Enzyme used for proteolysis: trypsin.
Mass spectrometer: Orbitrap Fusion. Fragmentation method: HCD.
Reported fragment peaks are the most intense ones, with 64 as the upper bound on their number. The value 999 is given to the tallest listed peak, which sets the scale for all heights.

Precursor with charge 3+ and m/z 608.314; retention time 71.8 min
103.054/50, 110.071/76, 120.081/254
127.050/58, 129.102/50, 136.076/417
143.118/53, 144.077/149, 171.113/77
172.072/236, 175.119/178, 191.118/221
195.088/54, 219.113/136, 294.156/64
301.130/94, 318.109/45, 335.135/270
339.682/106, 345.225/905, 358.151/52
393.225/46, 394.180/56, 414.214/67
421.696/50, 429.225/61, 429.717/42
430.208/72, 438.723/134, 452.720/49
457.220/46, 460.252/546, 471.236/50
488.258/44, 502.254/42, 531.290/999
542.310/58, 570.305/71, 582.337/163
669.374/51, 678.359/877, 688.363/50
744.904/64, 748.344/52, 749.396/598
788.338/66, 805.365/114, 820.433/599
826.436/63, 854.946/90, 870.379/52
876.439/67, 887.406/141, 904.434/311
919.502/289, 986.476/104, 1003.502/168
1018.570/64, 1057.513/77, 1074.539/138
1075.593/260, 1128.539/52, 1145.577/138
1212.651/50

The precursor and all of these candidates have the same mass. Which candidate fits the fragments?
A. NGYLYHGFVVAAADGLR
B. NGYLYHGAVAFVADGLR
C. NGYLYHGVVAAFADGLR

Select C (NGYLYHGVVAAFADGLR).

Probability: 0.99
Peak labels:
imm. H: 110.071
imm. F: 120.081
imm. Y: 136.076
int VA-CO: 143.118
a(2): 144.077
int VA: 171.113
b(2): 172.072
y(1): 175.119
int AF-CO: 191.118
int HG: 195.088
int AF: 219.113
int HGV: 294.156
int YH: 301.130
b(3)-NH3: 318.109
b(3): 335.135
y(6) 2+: 339.682
y(3): 345.225
int YHG: 358.151
int HGVV: 393.225
b(7)-H2O 2+: 394.180
int LYH: 414.214
b(4)-H2O: 430.208
b(8) 2+: 452.720
int YHGV: 457.220
y(4): 460.252
int LYHG: 471.236
b(9) 2+: 502.254
y(5): 531.290
y(6): 678.359
y(13) 2+: 688.363
y(14) 2+: 744.904
b(6): 748.344
y(7): 749.396
b(7)-NH3: 788.338
b(7): 805.365
y(8): 820.433
y(15) 2+: 826.436
y(16) 2+: 854.946
a(8): 876.439
b(8)-NH3: 887.406
b(8): 904.434
y(9): 919.502
b(9)-NH3: 986.476
b(9): 1003.502
y(10): 1018.570
b(10)-NH3: 1057.513
b(10): 1074.539
y(11): 1075.593
b(11): 1145.577
y(12): 1212.651